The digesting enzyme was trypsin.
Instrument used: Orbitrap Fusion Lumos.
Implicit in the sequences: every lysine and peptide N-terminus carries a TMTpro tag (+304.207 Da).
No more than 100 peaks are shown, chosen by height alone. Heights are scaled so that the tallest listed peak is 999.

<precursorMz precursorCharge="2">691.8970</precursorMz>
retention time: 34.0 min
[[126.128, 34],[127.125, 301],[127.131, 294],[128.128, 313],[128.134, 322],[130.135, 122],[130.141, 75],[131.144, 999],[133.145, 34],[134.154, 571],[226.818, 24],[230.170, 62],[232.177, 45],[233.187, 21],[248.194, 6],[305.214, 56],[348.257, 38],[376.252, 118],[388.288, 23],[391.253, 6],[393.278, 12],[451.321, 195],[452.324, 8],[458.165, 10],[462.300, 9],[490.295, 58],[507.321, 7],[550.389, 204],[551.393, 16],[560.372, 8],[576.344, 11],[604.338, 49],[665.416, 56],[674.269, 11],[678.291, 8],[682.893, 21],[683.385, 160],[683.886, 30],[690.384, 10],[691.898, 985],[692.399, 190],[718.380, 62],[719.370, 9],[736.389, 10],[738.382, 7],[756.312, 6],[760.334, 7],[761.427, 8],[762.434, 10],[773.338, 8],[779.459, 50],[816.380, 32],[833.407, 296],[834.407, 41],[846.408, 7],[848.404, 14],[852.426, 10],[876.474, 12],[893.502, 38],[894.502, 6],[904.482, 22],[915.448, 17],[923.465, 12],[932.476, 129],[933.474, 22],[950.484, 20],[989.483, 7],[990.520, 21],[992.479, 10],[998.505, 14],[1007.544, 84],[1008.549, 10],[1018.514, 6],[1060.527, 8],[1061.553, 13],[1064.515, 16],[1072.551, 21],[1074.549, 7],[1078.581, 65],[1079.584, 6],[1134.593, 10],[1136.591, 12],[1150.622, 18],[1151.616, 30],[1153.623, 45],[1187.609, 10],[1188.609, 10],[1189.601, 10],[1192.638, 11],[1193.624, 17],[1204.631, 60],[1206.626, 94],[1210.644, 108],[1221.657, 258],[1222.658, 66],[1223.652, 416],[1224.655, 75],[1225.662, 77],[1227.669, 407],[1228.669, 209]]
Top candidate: ANNNDVK
Probability: 99%
Molecular formula: C46[13C]14H101N13[15N]4O19 | Monoisotopic mass: 1381.7811 Da
What each peak is:
reporter: 131.144
precursor^2: 691.898
reporter: 134.154
reporter: 128.134
reporter: 128.128
reporter: 127.125
b5: 833.407
reporter: 127.131
y2: 550.389
y1: 451.321
precursor^2 13C: 692.399
precursor-NH3^2: 683.385
b6: 932.476
reporter: 130.135
b1: 376.252
y6: 1007.544
reporter: 130.141
b4: 718.380
b2: 490.295
cleaved tag: 305.214
y3: 665.416
y4: 779.459
b3: 604.338
b5 13C: 834.407
a1: 348.257
y5: 893.502
reporter: 133.145
reporter: 126.128
b5-NH3: 816.380
precursor-NH3^2 13C: 683.886
b6 13C: 933.474
a6: 904.482
precursor-H2O^2: 682.893
y6-NH3: 990.520
b6-NH3: 915.448
y2 13C: 551.393
y5-NH3: 876.474
a3: 576.344
NNND internal: 458.165
a4: 690.384
y4-NH3: 762.434
y6 13C: 1008.549
a2: 462.300
y1 13C: 452.324
y5 13C: 894.502